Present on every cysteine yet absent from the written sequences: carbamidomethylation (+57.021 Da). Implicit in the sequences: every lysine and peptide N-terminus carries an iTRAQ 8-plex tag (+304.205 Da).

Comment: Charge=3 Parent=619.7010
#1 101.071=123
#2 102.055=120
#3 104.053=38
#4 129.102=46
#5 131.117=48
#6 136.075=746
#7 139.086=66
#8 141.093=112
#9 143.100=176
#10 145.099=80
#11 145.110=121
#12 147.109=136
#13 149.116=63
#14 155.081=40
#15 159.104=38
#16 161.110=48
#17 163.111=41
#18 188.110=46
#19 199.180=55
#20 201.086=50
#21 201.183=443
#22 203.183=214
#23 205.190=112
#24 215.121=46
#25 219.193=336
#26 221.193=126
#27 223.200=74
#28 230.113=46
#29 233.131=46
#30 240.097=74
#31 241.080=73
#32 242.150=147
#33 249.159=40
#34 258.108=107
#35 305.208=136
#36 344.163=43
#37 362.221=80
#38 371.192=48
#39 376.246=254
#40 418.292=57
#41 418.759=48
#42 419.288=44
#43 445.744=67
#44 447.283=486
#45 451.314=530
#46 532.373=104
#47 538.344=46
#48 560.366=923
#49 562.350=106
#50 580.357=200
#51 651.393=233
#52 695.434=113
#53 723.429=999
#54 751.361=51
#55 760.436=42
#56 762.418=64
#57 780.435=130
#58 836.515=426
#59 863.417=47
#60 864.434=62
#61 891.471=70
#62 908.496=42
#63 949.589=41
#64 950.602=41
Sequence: AALYIIQEAEK
Est. probability: 99%
Modifications: only the fixed ones
Calculated monoisotopic mass: 1856.0869 Da
Mass error: -3.1 ppm
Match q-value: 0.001
Organism: Microcystis aeruginosa
Observed mass: 1856.081 Da
Peak annotations: 101.071 is immonium Q | 102.055 is immonium E | 136.075 is immonium Y | 201.086 is int EA | 230.113 is int QE-CO | 240.097 is int QE-H2O | 242.150 is int IQ | 258.108 is int QE | 305.208 is tag ion | 371.192 is int IQE | 376.246 is b1 | 419.288 is a2 | 445.744 is y5-H2O²⁺ | 447.283 is b2 | 451.314 is y1 | 532.373 is a3 | 560.366 is b3 | 562.350 is y2-H2O | 580.357 is y2 | 651.393 is y3 | 695.434 is a4 | 723.429 is b4 | 762.418 is y4-H2O | 780.435 is y4 | 836.515 is b5 | 891.471 is y5-NH3 | 908.496 is y5 | 949.589 is b6

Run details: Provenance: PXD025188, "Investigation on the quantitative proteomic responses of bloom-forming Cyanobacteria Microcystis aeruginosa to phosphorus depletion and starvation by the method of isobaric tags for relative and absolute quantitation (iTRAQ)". Sampled organism(s): Microcystis aeruginosa. Conditions of this sample: strain: FACHB-905; material: cells; medium: BG-11 with varied phosphorus; time: 7 days; mixed conditions: phosphorus 5.4 mg/L (2 replicates), 0.054 mg/L (3 replicates), 0 mg/L (3 replicates); fraction: SCX fraction 6. Protease: trypsin. Precursors were fragmented using HCD; instrument: Q Exactive HF.